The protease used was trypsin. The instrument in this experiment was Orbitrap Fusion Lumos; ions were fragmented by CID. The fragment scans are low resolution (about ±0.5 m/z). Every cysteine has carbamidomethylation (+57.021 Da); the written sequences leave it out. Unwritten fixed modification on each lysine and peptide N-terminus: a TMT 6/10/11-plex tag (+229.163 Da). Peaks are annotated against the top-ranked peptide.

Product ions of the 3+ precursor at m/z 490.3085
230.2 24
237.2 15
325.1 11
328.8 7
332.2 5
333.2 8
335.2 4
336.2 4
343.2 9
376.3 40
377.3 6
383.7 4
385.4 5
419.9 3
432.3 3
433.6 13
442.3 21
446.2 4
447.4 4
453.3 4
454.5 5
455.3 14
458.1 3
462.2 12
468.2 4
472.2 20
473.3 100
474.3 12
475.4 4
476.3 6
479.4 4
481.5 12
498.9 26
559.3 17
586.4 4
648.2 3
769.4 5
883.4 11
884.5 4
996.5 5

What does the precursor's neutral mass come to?
1467.904 Da, from (m/z − 1.00728) × 3.

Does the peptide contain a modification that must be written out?
No.

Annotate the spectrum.
* 376.3 = y1 +K
* 473.3 = y2 +P
* 237.2 = y2^2+
* 883.4 = y6
* 442.3 = y6^2+
* 343.2 = b1 +L
* 586.4 = b3 +QD
* 996.5 = b7
* 498.9 = b7^2+
* 453.3 = b2-H2O
* 446.2 = b6-H2O^2+
* 455.3 = b6^2+ or y2-H2O
* 377.3 = y1 13C
* 474.3 = y2 13C
* 884.5 = y6 13C

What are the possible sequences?
1) LQDLLPSPK - 98%

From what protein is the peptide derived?
lysophospholipase (Pnpla6, A0A140LI54), residues 12 to 20.

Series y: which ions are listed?
y1, y2 and y6.

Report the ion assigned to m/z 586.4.
Identity of m/z 586.4: b3 - the first 3 residues (LQD), charge 1+.

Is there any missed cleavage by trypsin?
Missed cleavages: none.